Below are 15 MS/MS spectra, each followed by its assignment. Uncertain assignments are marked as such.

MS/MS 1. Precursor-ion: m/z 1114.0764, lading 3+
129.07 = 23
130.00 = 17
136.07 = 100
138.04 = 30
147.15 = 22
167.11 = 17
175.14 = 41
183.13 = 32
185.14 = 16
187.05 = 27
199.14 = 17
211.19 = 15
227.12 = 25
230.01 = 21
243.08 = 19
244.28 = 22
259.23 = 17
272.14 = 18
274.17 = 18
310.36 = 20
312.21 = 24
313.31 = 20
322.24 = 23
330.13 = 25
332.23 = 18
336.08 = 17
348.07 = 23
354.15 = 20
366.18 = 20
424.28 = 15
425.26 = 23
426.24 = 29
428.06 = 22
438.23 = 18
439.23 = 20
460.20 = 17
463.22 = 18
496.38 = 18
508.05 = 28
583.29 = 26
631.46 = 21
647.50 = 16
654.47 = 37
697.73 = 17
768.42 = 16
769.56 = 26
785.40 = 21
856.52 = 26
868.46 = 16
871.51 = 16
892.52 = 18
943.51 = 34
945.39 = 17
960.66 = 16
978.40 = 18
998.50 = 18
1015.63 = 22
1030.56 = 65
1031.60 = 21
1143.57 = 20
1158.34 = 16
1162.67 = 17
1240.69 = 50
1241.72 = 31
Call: ESHAAS[Phospho]NDS[Phospho]DSELEDAS[Phospho]DPLSSSDASALHR (confidence 25%); ESHAAS[Phospho]NDSDS[Phospho]ELEDAS[Phospho]DPLSSSDASALHR (confidence 25%); ESHAAS[Phospho]NDS[Phospho]DS[Phospho]ELEDASDPLSSSDASALHR (confidence 25%)
Fragment assignments (top candidate): 1030.56 [y10], 1240.69 [y12], 175.14 [y1], 654.47 [y6], 943.51 [y9], 1241.72 [y12 iso1], 856.52 [y8], 583.29 [y5], 769.56 [y7], 312.21 [y2], 425.26 [b4 or y3], 631.46 [b11(2+)], 1031.60 [y10 iso1], 354.15 [b3], 1143.57 [y11], 332.23 [b6(2+)], 496.38 [y4], 199.14 [b2-H2O]

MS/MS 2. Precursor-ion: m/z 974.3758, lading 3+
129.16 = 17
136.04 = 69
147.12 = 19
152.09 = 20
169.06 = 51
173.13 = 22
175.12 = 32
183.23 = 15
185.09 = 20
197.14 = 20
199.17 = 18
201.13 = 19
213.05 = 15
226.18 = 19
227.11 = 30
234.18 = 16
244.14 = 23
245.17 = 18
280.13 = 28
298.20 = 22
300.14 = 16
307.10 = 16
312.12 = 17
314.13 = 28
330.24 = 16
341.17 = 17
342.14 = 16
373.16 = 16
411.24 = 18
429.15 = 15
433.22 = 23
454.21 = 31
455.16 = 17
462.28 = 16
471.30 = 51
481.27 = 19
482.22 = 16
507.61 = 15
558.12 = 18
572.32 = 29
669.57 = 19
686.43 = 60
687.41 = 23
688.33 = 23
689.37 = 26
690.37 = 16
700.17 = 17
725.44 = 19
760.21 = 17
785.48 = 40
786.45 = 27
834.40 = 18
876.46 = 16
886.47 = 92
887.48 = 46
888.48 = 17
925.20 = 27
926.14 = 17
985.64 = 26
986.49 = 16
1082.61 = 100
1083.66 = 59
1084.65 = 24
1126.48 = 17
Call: no confident match

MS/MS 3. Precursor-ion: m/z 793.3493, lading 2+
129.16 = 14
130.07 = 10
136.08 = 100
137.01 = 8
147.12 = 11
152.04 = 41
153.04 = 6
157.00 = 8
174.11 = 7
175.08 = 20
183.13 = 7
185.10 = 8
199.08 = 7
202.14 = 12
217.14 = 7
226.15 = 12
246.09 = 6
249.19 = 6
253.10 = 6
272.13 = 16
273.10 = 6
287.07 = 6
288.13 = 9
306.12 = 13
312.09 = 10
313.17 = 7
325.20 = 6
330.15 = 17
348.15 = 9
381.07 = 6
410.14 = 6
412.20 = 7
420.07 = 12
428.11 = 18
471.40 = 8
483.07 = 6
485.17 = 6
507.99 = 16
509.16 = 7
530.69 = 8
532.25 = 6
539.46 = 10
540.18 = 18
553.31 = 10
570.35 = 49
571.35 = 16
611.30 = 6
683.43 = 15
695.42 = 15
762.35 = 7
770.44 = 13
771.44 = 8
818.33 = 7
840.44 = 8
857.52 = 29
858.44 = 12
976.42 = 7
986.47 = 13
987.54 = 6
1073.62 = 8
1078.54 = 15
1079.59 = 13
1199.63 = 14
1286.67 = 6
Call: NSSGS[Phospho]SESSLPNLAR (confidence 75%); NSSGSS[Phospho]ESSLPNLAR (confidence 20%)
Fragment assignments (top candidate): 570.35 [y5], 857.52 [y8], 175.08 [y1], 571.35 [y5 iso1], 272.13 [b3-NH3], 683.43 [y6], 1199.63 [y12-H3PO4], 770.44 [y7], 986.47 [y9], 858.44 [y8 iso1], 202.14 [b2], 553.31 [y5-NH3], 840.44 [y8-NH3], 1073.62 [y10], 771.44 [y7 iso1], 185.10 [b2-NH3], 174.11 [a2], 246.09 [y2], 1286.67 [y13-H3PO4], 987.54 [y9 iso1], 485.17 [a5]

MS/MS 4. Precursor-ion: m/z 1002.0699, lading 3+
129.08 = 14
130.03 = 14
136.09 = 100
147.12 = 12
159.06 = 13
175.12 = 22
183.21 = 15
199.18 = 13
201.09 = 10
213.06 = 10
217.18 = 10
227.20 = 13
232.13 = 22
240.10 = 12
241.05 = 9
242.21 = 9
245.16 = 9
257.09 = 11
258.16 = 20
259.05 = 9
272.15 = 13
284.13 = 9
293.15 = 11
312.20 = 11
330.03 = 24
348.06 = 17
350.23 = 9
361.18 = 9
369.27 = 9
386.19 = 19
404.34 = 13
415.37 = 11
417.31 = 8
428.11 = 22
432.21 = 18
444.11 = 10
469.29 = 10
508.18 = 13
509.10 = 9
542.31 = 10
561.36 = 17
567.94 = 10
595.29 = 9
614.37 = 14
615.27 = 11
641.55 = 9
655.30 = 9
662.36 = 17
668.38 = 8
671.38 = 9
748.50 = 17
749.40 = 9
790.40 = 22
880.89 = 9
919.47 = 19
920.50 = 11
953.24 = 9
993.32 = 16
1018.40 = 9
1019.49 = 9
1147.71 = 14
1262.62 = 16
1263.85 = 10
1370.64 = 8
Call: LQSDS[Phospho]SSS[Phospho]TQVFESVDEVEQTEAEGR (confidence 10%); LQSDS[Phospho]SS[Phospho]STQVFESVDEVEQTEAEGR (confidence 10%); LQSDS[Phospho]S[Phospho]SSTQVFESVDEVEQTEAEGR (confidence 10%); LQSDS[Phospho]SSST[Phospho]QVFESVDEVEQTEAEGR (confidence 10%)
Fragment assignments (top candidate): 175.12 [y1], 232.13 [y2], 790.40 [y7], 919.47 [y8], 432.21 [y4], 662.36 [y6], 561.36 [y5], 1262.62 [y11], 1147.71 [y10], 312.20 [b3-NH3], 920.50 [y8 iso1], 361.18 [y3]

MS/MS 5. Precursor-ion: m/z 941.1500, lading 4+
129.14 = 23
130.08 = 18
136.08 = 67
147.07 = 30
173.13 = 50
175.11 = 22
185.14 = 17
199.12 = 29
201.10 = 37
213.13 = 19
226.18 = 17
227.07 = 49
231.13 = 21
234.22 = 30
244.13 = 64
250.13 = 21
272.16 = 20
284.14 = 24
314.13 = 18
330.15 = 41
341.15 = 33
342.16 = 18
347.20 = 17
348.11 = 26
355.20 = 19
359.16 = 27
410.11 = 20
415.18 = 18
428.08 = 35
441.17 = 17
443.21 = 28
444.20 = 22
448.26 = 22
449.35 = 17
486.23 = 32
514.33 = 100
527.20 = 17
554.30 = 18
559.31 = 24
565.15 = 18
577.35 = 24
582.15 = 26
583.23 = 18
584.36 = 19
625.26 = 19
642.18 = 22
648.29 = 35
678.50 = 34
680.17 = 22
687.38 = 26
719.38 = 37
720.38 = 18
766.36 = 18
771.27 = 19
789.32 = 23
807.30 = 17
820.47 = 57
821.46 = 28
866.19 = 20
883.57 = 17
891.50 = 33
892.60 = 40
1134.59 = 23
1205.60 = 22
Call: no peptide assigned

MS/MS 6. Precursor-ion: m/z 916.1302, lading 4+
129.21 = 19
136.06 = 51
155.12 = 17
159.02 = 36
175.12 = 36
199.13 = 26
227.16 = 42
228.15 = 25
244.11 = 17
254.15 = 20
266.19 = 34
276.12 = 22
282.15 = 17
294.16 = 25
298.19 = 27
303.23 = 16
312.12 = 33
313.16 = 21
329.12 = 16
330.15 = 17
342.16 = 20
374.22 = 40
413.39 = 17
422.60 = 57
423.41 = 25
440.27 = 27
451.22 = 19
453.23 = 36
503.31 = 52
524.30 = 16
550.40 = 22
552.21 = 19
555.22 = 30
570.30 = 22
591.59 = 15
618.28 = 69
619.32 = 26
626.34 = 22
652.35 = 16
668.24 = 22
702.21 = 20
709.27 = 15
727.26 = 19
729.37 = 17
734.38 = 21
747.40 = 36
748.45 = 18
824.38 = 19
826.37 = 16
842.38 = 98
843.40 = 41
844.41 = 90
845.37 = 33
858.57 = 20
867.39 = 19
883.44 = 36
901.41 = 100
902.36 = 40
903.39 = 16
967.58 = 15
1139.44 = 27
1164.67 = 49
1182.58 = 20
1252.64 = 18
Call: unknown

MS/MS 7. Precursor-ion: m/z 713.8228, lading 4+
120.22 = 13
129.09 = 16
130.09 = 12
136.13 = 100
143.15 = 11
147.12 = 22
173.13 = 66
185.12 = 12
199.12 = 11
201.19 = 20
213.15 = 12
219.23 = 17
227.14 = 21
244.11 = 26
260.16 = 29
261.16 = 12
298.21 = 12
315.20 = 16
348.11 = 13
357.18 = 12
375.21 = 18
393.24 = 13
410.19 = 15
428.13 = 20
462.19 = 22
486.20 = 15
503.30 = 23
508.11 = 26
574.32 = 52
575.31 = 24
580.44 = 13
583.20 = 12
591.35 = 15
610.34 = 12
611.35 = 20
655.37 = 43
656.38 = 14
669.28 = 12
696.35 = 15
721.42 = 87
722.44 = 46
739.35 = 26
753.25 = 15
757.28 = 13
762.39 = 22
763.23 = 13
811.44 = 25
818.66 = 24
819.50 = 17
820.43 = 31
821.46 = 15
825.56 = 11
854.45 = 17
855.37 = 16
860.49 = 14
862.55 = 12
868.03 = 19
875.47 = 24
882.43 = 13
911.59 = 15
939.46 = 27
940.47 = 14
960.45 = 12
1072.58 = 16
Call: SLPELDRDKS[Phospho]DS[Phospho]ETEGLVFAQDLK (confidence 45%); SLPELDRDKS[Phospho]DSET[Phospho]EGLVFAQDLK (confidence 30%); SLPELDRDKSDS[Phospho]ET[Phospho]EGLVFAQDLK (confidence 15%)
Fragment assignments (top candidate): 721.42 [y6], 173.13 [a2], 574.32 [y5], 722.44 [y6 iso1], 655.37 [b6], 820.43 [y7], 260.16 [y2], 811.44 [b7], 575.31 [y5 iso1], 818.66 [b14-H3PO4(2+)], 503.30 [y4], 147.12 [y1], 201.19 [b2], 375.21 [y3], 129.09 [y1-H2O], 911.59 [b16-H3PO4(2+)], 821.46 [y7 iso1], 656.38 [b6 iso1], 120.22 [immonium F], 298.21 [b3], 357.18 [y3-H2O], 960.45 [b16(2+)]

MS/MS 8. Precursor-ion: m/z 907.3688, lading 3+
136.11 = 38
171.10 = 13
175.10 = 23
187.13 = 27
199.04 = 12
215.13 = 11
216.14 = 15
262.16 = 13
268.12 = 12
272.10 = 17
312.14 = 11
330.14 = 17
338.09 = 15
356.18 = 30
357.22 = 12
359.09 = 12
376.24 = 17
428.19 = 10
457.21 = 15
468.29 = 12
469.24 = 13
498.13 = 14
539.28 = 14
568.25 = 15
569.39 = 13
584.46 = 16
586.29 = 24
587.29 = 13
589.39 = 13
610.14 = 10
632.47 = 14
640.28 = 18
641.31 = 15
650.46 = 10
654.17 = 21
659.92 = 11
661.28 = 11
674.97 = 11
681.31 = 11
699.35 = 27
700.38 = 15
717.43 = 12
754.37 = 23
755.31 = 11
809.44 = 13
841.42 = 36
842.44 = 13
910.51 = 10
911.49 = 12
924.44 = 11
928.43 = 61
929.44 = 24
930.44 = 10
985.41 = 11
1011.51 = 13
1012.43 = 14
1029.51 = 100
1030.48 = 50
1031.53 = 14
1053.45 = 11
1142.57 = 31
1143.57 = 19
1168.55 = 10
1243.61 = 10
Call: AFHTEISS[Phospho]S[Phospho]ENNTLTSSNTYNSR (confidence 40%); AFHTEIS[Phospho]SS[Phospho]ENNTLTSSNTYNSR (confidence 35%); AFHTEIS[Phospho]S[Phospho]SENNTLTSSNTYNSR (confidence 15%)
Fragment assignments (top candidate): 1029.51 [y9], 928.43 [y8], 1030.48 [y9 iso1], 136.11 [immonium Y], 841.42 [y7], 1142.57 [y10], 356.18 [b3], 699.35 [b6], 586.29 [b5], 929.44 [y8 iso1], 754.37 [y6], 175.10 [y1], 1143.57 [y10 iso1], 640.28 [y5], 376.24 [y3], 457.21 [b4], 700.38 [b6 iso1], 568.25 [b5-H2O], 539.28 [y4], 1012.43 [y9-NH3], 1011.51 [y17(2+) or y9-H2O], 842.44 [y7 iso1], 262.16 [y2], 681.31 [b6-H2O], 755.31 [y6 iso1], 428.19 [b8-H3PO4(2+)], 1243.61 [y11]

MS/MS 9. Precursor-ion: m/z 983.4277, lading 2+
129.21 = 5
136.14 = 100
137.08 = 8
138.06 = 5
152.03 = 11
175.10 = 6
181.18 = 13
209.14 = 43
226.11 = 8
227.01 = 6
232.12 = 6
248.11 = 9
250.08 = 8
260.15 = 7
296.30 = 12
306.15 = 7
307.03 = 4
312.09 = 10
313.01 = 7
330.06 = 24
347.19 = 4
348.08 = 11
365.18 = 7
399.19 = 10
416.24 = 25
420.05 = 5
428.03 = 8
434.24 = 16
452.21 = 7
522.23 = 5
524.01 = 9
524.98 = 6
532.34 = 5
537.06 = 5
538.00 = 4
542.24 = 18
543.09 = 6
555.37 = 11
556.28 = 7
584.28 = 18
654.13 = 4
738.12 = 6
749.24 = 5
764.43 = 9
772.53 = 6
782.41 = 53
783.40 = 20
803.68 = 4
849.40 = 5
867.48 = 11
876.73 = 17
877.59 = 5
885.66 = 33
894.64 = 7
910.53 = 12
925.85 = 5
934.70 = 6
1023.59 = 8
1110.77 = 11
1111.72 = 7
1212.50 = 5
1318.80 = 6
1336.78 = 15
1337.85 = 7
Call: no reliable match

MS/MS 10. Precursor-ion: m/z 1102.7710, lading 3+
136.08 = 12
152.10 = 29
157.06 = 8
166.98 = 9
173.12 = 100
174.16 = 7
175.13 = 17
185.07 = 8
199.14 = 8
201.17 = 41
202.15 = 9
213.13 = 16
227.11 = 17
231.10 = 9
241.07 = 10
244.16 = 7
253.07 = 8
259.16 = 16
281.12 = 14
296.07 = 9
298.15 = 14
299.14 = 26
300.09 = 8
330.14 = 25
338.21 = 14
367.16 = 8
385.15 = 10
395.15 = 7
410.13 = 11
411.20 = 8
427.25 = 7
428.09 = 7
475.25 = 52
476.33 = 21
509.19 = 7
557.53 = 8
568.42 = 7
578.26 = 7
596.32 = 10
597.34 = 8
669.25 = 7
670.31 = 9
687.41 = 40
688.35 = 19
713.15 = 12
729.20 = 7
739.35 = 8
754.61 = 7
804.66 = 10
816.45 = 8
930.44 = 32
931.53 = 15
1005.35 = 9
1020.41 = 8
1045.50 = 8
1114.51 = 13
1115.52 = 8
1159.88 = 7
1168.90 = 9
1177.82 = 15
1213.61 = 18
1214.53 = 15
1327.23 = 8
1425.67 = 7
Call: TVEEPSNPEASSSTSVT[Phospho]PDVS[Phospho]DNEPDHYR (confidence 40%); TVEEPSNPEASSSTS[Phospho]VTPDVS[Phospho]DNEPDHYR (confidence 10%); TVEEPSNPEAS[Phospho]SSTSVTPDVS[Phospho]DNEPDHYR (confidence 10%); TVEEPSNPEASSS[Phospho]TSVTPDVS[Phospho]DNEPDHYR (confidence 10%)
Fragment assignments (top candidate): 173.12 [a2], 475.25 [y3], 201.17 [b2], 687.41 [y5], 930.44 [y7], 330.14 [b3], 476.33 [y3 iso1], 688.35 [y5 iso1], 1213.61 [y10-H3PO4], 175.13 [y1], 931.53 [y7 iso1], 1214.53 [y10-H3PO4 iso1], 338.21 [y2], 1114.51 [y9-H3PO4], 136.08 [immonium Y], 670.31 [y5-NH3], 157.06 [y1-H2O], 1115.52 [y9-H3PO4 iso1], 1045.50 [y8], 816.45 [y6], 739.35 [b7-H2O], 1327.23 [y24-H3PO4(2+)], 1425.67 [y12-H3PO4], 669.25 [y5-H2O]

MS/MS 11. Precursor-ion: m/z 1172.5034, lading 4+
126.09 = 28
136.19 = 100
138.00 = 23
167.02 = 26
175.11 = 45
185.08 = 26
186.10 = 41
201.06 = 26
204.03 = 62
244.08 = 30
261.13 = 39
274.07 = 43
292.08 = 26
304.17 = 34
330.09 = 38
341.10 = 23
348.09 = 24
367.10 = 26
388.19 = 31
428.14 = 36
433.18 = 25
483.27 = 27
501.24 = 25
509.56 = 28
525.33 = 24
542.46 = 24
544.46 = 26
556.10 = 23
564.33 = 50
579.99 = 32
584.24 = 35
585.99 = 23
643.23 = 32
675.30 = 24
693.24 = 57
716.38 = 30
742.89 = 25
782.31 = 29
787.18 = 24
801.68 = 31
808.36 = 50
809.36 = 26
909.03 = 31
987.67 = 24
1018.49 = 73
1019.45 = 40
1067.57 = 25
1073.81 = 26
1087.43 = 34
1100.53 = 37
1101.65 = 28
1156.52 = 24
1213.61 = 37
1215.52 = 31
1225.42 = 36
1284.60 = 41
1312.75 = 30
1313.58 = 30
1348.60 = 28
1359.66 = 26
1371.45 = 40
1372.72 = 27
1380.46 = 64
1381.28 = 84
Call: no confident match

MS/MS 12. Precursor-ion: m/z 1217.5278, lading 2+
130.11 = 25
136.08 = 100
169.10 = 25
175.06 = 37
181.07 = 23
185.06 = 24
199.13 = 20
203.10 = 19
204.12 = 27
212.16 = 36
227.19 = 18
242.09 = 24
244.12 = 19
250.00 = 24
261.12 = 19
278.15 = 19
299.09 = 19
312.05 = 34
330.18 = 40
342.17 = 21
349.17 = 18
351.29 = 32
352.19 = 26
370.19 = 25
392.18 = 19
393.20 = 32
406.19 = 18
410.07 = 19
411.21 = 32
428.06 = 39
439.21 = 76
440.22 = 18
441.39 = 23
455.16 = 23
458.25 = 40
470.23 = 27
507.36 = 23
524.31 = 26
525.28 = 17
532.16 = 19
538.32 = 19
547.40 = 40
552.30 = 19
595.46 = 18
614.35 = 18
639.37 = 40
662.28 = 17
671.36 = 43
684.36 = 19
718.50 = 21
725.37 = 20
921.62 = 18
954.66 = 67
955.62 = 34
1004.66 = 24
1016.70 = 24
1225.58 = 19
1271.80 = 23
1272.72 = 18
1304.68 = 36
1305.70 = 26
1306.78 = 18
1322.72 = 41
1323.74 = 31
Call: unassigned

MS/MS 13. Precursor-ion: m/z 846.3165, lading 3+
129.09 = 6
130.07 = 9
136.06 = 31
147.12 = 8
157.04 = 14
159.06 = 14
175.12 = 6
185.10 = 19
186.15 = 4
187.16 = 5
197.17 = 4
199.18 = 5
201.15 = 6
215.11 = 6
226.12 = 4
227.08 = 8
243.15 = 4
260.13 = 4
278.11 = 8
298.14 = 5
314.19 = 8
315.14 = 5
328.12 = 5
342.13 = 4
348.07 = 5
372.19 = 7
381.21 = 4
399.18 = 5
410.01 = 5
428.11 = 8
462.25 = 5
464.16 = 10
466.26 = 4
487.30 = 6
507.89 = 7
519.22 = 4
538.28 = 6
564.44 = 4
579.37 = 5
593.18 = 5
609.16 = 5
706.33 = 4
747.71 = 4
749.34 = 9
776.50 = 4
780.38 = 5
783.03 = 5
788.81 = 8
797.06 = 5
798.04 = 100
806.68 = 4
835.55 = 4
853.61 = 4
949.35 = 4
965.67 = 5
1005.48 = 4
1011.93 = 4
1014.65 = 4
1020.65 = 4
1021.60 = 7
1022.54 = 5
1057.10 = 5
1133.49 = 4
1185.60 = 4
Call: IAELEEERSQGS[Phospho]T[Phospho]S[Phospho]NSDWMK (confidence 45%); IAELEEERSQGS[Phospho]TS[Phospho]NS[Phospho]DWMK (confidence 15%); IAELEEERSQGS[Phospho]T[Phospho]SNS[Phospho]DWMK (confidence 10%); IAELEEERSQGST[Phospho]S[Phospho]NS[Phospho]DWMK (confidence 10%)
Fragment assignments (top candidate): 185.10 [b2], 159.06 [immonium W], 157.04 [a2], 464.16 [y3], 130.07 [y1-NH3], 314.19 [b3], 147.12 [y1], 278.11 [y2], 129.09 [y1-H2O], 538.28 [b5-H2O], 780.38 [y6], 579.37 [y4], 260.13 [y2-H2O], 1185.60 [b10]

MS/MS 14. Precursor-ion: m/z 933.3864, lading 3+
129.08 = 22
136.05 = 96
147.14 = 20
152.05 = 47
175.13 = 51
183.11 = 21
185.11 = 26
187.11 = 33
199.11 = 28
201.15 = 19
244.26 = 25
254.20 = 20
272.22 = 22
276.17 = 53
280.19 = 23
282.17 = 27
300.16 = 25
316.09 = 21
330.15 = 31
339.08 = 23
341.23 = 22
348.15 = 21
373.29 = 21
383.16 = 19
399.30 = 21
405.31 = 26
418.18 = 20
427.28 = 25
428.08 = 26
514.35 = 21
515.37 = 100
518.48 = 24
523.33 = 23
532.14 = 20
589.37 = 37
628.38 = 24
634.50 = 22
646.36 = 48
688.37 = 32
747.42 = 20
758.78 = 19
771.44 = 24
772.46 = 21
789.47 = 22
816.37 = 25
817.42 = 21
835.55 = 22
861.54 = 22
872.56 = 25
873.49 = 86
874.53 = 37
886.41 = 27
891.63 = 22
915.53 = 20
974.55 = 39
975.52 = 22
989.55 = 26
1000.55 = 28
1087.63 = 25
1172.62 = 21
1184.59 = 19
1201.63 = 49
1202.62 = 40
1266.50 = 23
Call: unassigned

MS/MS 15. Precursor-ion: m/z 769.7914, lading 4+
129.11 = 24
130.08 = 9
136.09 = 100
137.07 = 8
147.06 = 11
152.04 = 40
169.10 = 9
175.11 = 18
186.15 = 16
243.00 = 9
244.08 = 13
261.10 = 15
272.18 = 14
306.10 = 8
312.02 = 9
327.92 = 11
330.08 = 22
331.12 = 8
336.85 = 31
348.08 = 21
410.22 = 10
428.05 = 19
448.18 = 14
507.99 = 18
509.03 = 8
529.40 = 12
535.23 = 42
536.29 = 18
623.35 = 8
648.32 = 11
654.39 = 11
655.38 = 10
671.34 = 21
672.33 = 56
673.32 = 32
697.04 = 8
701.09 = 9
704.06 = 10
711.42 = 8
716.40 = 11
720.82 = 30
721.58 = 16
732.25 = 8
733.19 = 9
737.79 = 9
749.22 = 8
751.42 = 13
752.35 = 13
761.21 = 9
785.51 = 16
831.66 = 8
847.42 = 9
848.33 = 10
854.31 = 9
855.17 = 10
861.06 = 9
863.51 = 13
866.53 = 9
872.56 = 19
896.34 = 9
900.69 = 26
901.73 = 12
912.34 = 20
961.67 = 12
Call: KGSS[Phospho]S[Phospho]EEDEREDS[Phospho]DLDNASIHSSSVR (confidence 35%); KGS[Phospho]SS[Phospho]EEDEREDS[Phospho]DLDNASIHSSSVR (confidence 30%); KGS[Phospho]S[Phospho]SEEDEREDS[Phospho]DLDNASIHSSSVR (confidence 20%); KGS[Phospho]S[Phospho]S[Phospho]EEDEREDSDLDNASIHSSSVR (confidence 10%)
Fragment assignments (top candidate): 672.33 [y6], 535.23 [y5], 673.32 [y6 iso1], 336.85 [y6(2+)], 872.56 [y8], 536.29 [y5 iso1], 175.11 [y1], 785.51 [y7], 186.15 [b2], 448.18 [y4], 701.09 [y13(2+)], 169.10 [b2-NH3], 847.42 [b14-H3PO4(2+)], 896.34 [b14(2+)]

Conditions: Sample organism: Mus musculus. The peptides were measured on Orbitrap Fusion Lumos. Expect fragment mass errors of up to 0.5 m/z.